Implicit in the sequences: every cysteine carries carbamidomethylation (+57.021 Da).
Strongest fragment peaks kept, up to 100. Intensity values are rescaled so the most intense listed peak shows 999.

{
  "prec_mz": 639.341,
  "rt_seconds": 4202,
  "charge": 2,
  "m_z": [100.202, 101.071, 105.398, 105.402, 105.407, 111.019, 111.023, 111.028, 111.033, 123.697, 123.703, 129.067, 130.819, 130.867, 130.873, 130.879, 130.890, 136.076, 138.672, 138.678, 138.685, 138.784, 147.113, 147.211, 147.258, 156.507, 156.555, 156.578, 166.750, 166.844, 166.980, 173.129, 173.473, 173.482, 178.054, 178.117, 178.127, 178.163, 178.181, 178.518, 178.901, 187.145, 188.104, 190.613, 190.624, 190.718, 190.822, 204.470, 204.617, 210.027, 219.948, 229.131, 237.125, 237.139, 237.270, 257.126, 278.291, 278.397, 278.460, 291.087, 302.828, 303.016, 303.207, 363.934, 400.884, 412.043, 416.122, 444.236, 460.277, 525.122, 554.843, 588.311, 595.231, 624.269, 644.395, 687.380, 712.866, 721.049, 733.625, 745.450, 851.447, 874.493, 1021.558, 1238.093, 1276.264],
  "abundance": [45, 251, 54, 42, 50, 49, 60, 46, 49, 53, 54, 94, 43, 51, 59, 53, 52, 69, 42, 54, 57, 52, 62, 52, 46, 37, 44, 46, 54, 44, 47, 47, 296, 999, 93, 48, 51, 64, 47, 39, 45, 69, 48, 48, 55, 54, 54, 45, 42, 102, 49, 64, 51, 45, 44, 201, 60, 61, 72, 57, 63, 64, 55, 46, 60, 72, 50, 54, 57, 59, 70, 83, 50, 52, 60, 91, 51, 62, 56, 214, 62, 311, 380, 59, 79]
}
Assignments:
m/z 101.071: a2
m/z 129.067: b2
m/z 147.113: y1
m/z 229.131: a3
m/z 257.126: b3
m/z 460.277: y4
m/z 644.395: y6
m/z 745.450: y7
m/z 874.493: y8
m/z 1021.558: y9
Top candidate: AGQFETLADVVK
Confidence in the match: 0.99
PTMs: none
Formula: C57H92N14O19
Monoisotopic mass: 1276.6663 Da
Explained intensity: 24%
Bond coverage: 7 of 11
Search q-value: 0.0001
From protein: Arginine--tRNA ligase (argS, Q72CN5)
Protein positions: 379-390
Order not shown by the fragments: A1-G2, L7-A8, D9-V11

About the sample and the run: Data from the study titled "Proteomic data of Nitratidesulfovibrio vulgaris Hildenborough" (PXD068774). Biological source: Nitratidesulfovibrio vulgaris str. Hildenborough. Conditions of this sample: strain: Hildenborough DSM 644; material: whole cell pellet; treatment: no sulfamethoxazole; dose: 0 µM; medium: hydrogen, acetate, sulfate; time: day 31, late stationary phase; extract: tryptic digest of crude extract. For digestion, trypsin was used. Spectra from Orbitrap Fusion, fragmentation method HCD.